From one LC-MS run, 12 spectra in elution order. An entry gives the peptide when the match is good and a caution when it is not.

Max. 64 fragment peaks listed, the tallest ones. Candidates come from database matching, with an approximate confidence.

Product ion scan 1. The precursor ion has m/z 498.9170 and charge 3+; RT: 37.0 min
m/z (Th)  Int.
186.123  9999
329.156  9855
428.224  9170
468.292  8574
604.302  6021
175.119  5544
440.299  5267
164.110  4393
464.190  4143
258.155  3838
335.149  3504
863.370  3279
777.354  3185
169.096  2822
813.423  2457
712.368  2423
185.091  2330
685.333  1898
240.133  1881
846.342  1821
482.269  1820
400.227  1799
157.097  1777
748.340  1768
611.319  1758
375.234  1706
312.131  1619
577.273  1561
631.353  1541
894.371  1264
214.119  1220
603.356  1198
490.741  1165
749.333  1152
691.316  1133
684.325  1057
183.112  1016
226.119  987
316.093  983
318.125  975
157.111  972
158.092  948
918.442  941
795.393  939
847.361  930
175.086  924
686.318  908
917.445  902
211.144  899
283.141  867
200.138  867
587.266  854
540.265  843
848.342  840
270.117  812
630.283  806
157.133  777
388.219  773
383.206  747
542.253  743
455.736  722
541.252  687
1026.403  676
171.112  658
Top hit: RTPLYN[Deamidated]GNIEC[Carbamidomethyl]R via the M+1 peak
Confidence: 0.75
Competing matches: RTPLYNGNIEC[Carbamidomethyl]R via the M+2 peak (0.10)
A deamidated peptide is hard to tell from a heavier isotope of the unmodified one.
From protein: Conserved AdoMet-dependent methyltransferase with RNA interaction domain (ycbY, Q1LJ36); Residues: 391-402
What each peak is, taking the likeliest candidate:
175.119	y1
335.149	y2
464.190	y3
577.273	y4
691.316	y5
748.340	y6
863.370	y7
258.155	b2
468.292	b4
631.353	b5
917.445	b8
158.092	y1-NH3
318.125	y2-NH3
846.342	y7-NH3
440.299	a4
603.356	a5
918.442	b8 isotope

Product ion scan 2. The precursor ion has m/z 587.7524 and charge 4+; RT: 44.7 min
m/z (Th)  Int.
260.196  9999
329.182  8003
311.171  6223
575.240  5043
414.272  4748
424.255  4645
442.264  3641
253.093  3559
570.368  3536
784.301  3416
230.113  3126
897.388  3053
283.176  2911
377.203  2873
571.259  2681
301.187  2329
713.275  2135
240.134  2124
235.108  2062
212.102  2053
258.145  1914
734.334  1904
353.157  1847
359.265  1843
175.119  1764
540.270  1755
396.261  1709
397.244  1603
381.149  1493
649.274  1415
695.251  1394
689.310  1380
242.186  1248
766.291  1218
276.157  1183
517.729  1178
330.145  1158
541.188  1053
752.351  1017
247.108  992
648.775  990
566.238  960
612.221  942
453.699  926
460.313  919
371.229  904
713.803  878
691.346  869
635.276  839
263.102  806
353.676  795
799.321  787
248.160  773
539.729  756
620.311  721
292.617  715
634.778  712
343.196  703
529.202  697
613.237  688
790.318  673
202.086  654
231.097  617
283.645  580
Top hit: AGDHC[Carbamidomethyl]ATAIHDFEGDQT[Dehydrated]YTEK
Confidence: 0.60
Competing matches: AGDHC[Carbamidomethyl]ATAIHDFEGD[Dehydrated]QTYTEK (0.15); AGDHC[Carbamidomethyl]ATAIHDFE[Dehydrated]GDQTYTEK (0.10); another sequence or form (0.15)
Localization is not certain.
From protein: Intracellular protease/amidase/DJ-1/PfpI family (Rmet_0310, Q1LRN0); Residues: 58-78
What each peak is, taking the likeliest candidate:
276.157	y2
377.203	y3
540.270	y4
381.149	b4
541.188	b5
612.221	b6
713.275	b7
784.301	b8
897.388	b9
517.729	b10++
575.240	b11++
648.775	b12++
799.321	b15++
258.145	y2-H2O
734.334	y6-NH3
453.699	y8-NH3++
649.274	y11-NH3++
695.251	b7-H2O
766.291	b8-H2O
566.238	b11-H2O++
790.318	b15-H2O++
353.157	a4
529.202	internal-HDFE

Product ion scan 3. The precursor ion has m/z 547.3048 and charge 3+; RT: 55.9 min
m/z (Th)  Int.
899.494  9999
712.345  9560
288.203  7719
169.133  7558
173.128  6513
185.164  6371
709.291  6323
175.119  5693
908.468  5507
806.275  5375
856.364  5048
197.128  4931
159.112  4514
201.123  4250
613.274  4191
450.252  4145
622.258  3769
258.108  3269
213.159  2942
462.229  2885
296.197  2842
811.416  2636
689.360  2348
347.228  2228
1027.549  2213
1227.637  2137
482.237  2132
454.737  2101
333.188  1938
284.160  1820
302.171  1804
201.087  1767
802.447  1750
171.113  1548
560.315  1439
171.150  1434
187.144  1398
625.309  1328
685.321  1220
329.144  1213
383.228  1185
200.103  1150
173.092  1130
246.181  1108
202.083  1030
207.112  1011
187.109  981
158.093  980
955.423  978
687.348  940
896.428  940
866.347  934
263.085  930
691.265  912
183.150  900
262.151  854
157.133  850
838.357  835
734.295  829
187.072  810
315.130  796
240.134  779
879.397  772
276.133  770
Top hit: LVTVAEGAPLEEAK[Carbamidomethyl]R
Confidence: 0.70
Competing matches: another sequence or form (0.30)
What each peak is:
175.119	y1
560.315	y4
689.360	y5
802.447	y6
899.494	y7
450.252	y7++
1027.549	y9
1227.637	y11
213.159	b2
158.093	y1-NH3
296.197	b3-H2O
185.164	a2
258.108	internal-AEG
329.144	internal-AEGA

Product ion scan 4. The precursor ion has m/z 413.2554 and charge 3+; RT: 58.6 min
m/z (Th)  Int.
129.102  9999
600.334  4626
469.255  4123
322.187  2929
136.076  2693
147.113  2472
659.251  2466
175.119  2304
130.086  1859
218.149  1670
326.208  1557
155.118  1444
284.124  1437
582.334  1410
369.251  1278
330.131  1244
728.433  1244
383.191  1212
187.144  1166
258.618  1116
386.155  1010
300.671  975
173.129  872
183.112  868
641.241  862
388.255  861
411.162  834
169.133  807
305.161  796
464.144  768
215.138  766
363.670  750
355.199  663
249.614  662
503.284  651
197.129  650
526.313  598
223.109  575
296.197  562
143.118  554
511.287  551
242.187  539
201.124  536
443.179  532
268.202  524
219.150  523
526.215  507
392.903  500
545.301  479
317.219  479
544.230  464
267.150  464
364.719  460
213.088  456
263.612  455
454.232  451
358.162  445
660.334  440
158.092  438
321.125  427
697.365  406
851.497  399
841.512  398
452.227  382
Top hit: TLS[Dehydrated]IIKPDAVAK
Confidence: 0.50
Competing matches: T[Dehydrated]LSIIKPDAVAK (0.35)
Localization is not certain.
From protein: Nucleoside diphosphate kinase (ndk, Q1LLI7); Residues: 6-17
What each peak is, taking the likeliest candidate:
147.113	y1
218.149	y2
317.219	y3
388.255	y4
503.284	y5
600.334	y6
300.671	y6++
728.433	y7
364.719	y7++
841.512	y8
215.138	b2
129.102	y1-H2O
130.086	y1-NH3
201.124	y2-NH3
197.129	b2-H2O
187.144	a2
284.124	internal-PDA
296.197	internal-LS[Dehydrated]I
383.191	internal-PDAV
454.232	internal-PDAVA

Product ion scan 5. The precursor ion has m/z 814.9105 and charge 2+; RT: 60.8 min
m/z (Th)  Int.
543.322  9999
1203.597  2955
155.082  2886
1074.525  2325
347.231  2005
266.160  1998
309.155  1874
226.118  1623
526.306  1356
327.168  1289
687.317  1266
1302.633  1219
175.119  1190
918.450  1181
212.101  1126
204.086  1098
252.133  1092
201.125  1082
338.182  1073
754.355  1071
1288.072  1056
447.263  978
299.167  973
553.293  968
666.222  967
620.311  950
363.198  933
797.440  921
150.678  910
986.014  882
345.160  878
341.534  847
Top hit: GPATVEGVLN[Deamidated]QDATQK
Confidence: 0.65
Competing matches: GPATVEGVLNQ[Deamidated]DATQK (0.15); another sequence or form (0.20)
Localization is not certain.
From protein: Sulfur oxidation protein (SoxX) (soxX, Q1LHT5); Residues: 56-71
What each peak is, taking the likeliest candidate:
447.263	y4
918.450	y8
1074.525	y10
1203.597	y11
1302.633	y12
155.082	b2
226.118	b3
327.168	b4
309.155	b4-H2O

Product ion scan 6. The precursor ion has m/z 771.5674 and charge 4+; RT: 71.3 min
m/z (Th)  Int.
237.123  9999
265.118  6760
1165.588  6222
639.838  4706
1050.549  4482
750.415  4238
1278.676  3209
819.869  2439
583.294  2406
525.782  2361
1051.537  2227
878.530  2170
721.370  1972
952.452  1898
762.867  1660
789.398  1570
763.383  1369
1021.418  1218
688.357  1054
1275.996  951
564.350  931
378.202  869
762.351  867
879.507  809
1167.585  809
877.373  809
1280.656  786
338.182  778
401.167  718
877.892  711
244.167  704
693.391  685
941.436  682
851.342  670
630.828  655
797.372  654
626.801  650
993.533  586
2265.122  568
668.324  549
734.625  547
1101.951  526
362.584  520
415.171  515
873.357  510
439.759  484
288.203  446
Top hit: TVANM[Oxidation]SDFC[Carbamidomethyl]C[Carbamidomethyl]GAN[Deamidated]DRDYHYTGVNWGR
Confidence: 0.90
Error: +0.4 ppm; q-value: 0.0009; From protein: Proline--tRNA ligase (proS, Q1LIQ4); Residues: 353-378
What each peak is:
688.357	y6
789.398	y7
952.452	y8
626.801	y10++
762.351	y12++
819.869	y13++
877.373	y14++
1021.418	y17++
734.625	y18+++
1275.996	y21++
851.342	b22+++
244.167	a3

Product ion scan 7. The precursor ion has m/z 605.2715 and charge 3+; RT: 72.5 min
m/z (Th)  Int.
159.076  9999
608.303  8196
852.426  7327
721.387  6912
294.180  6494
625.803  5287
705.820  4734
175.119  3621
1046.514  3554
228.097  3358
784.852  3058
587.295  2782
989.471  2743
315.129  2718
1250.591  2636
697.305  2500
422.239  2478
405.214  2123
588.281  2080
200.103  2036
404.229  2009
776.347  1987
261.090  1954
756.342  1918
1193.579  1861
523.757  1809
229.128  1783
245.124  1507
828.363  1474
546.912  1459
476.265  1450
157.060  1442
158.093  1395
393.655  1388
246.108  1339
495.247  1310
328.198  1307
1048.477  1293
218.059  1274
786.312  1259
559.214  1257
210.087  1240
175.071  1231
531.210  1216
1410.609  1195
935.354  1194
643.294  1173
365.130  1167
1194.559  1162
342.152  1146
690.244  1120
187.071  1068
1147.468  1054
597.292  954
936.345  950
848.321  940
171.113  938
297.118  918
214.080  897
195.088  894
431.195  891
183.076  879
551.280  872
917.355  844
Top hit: ASSGTC[Carbamidomethyl]GFGHMLGEQFK
Confidence: 0.99
Error: +0.2 ppm; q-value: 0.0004; From protein: Extra-cytoplasmic Solute Receptor protein (bug, Q1LR19); Residues: 158-174; Peptide ends: one end was not made by the enzyme
What each peak is:
294.180	y2
422.239	y3
551.280	y4
608.303	y5
721.387	y6
852.426	y7
495.247	y8++
1046.514	y9
523.757	y9++
1193.579	y10
597.292	y10++
1250.591	y11
625.803	y11++
705.820	y12++
756.342	y13++
784.852	y14++
828.363	y15++
159.076	b2
246.108	b3
404.229	y3-H2O
405.214	y3-NH3
588.281	y10-H2O++
697.305	y12-NH3++
228.097	b3-H2O
157.060	internal-SS-H2O
171.113	internal-LG
175.071	internal-SS
187.071	internal-GE
195.088	internal-GH
218.059	internal-C[Carbamidomethyl]G
297.118	internal-GEQ-H2O
315.129	internal-GEQ
365.130	internal-C[Carbamidomethyl]GF
431.195	internal-MLGE

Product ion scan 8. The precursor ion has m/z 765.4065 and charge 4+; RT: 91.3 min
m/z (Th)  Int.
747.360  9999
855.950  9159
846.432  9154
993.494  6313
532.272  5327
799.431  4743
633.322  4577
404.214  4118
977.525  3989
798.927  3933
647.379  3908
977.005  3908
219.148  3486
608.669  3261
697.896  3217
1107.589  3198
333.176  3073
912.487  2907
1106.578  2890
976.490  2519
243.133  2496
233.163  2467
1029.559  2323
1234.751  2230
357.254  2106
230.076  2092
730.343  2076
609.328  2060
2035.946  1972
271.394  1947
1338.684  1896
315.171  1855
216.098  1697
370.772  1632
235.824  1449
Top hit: ILKGEKPGAIASQTSDNLELFVNTGAAEK[Carbamidomethyl]
Confidence: 0.25
Competing matches: ILKGEKPGAIASQTSDNLELFVNTGAAE[Carbamidomethyl]K (0.10); another sequence or form (0.65)
Localization is not certain.
What each peak is, taking the likeliest candidate:
333.176	y2
404.214	y3
532.272	y5
633.322	y6
747.360	y7
846.432	y8
993.494	y9
1106.578	y10
647.379	b13++
697.896	b14++
798.927	b16++
855.950	b17++
912.487	b18++
608.669	b18+++
977.005	b19++
315.171	y2-H2O
730.343	y7-NH3
976.490	y9-NH3
216.098	internal-SQ
230.076	internal-DN
243.133	internal-LE
799.431	b16++ isotope
1107.589	y10 isotope

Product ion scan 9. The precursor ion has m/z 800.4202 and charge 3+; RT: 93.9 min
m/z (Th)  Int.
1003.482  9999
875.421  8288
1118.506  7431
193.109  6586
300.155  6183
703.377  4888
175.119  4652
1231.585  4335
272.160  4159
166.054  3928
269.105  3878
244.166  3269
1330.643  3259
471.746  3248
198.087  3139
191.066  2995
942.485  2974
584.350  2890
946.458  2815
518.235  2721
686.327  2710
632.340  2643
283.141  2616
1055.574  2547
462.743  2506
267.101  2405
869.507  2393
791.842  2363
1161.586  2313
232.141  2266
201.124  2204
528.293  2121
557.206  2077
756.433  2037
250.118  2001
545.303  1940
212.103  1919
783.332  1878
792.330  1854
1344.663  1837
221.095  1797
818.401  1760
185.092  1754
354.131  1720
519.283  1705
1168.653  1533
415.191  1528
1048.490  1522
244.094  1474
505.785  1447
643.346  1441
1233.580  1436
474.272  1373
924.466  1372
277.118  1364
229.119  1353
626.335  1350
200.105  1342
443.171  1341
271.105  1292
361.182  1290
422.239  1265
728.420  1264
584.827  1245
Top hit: [Carbamidomethyl]-IEIGKENTIIIDGAGDASAIEGR
Confidence: 0.60
Competing matches: IE[Carbamidomethyl]IGKENTIIIDGAGDASAIEGR (0.10); another sequence or form (0.30)
Localization is not certain.
What each peak is, taking the likeliest candidate:
175.119	y1
232.141	y2
361.182	y3
474.272	y4
545.303	y5
632.340	y6
703.377	y7
818.401	y8
875.421	y9
946.458	y10
1003.482	y11
1118.506	y12
1231.585	y13
1344.663	y14
300.155	b2
942.485	b8
471.746	b8++
1055.574	b9
528.293	b9++
1168.653	b10
584.827	b10++
924.466	b8-H2O
462.743	b8-H2O++
519.283	b9-H2O++
272.160	a2
201.124	internal-ID-CO
229.119	internal-ID
244.094	internal-EN

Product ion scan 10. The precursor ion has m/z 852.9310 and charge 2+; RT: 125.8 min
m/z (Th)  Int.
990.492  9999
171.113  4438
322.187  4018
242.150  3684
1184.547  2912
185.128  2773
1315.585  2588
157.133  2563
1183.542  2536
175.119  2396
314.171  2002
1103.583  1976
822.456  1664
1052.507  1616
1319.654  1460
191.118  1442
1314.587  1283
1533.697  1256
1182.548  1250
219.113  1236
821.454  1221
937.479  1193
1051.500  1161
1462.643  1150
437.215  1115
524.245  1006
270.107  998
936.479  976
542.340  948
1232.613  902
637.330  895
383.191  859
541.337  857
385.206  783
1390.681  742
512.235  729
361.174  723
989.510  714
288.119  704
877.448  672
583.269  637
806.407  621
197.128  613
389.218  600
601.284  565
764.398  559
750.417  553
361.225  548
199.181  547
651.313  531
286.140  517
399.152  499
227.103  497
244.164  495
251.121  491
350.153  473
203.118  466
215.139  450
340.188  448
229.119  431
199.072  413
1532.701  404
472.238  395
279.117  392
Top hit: ALEASEIPEIVN[Deamidated]DFR via the M+1 peak
Confidence: 0.90
From protein: N-ethylmaleimide reductase, FMN-linked (nemA, Q1LFV6); Residues: 153-167
What each peak is:
175.119	y1
322.187	y2
437.215	y3
651.313	y5
764.398	y6
990.492	y8
1103.583	y9
1232.613	y10
1319.654	y11
1390.681	y12
185.128	b2
314.171	b3
385.206	b4
472.238	b5
601.284	b6
583.269	b6-H2O
157.133	a2
270.107	internal-EAS-H2O
288.119	internal-EAS
340.188	internal-EIP

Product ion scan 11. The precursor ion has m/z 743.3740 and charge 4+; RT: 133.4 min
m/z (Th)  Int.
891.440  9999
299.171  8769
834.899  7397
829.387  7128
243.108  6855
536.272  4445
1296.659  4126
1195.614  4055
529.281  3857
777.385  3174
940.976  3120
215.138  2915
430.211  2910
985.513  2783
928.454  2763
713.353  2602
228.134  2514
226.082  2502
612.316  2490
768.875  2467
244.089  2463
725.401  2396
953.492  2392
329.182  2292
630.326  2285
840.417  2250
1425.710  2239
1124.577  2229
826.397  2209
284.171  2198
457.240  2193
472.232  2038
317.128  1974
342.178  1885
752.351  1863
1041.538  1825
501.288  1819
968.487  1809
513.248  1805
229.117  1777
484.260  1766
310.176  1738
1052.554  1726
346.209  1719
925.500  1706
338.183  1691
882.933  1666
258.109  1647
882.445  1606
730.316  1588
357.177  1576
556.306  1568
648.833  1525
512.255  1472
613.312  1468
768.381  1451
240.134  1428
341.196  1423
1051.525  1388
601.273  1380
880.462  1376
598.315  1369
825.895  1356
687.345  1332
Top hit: no peptide assigned

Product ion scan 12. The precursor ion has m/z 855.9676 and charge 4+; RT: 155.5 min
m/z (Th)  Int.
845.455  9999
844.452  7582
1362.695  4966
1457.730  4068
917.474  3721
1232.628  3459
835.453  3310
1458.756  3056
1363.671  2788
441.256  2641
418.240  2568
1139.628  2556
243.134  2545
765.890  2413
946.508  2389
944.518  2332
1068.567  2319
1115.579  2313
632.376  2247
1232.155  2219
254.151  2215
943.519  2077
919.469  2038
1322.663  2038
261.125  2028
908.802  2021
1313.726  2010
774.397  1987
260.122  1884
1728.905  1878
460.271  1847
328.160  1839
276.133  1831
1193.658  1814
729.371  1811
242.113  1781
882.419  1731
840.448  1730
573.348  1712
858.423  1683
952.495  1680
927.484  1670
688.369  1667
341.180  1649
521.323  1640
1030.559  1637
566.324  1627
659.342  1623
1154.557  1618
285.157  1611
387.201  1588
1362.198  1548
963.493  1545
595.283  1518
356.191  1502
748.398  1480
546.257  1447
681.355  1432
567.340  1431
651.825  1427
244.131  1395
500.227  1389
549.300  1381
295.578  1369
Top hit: ILVTSALPYANGQIHIGHLVEYIQTDIWVR via the M+1 peak
Confidence: 0.80
Competing matches: ILVTSALPYAN[Deamidated]GQIHIGHLVEYIQTDIWVR (0.05)
A deamidated peptide is hard to tell from a heavier isotope of the unmodified one.
From protein: Methionine--tRNA ligase (metG, Q1LJN4); Residues: 6-35
What each peak is, taking the likeliest candidate:
460.271	y3
573.348	y4
688.369	y5
917.474	y7
1030.559	y8
1322.663	y10
1728.905	y14
774.397	y27++++
943.519	b18++
567.340	b6-H2O

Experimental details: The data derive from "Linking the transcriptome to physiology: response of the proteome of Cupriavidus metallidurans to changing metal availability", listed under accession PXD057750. The sample is from Cupriavidus metallidurans CH34. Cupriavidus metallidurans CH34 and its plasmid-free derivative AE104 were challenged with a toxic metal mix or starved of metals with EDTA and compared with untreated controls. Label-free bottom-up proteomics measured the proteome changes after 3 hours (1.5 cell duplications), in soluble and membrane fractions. Sample details: medium: Tris-buffered mineral salt medium with sodium gluconate. The proteins were cleaved with trypsin. Which instrument and fragmentation? Orbitrap Exploris 480 and HCD.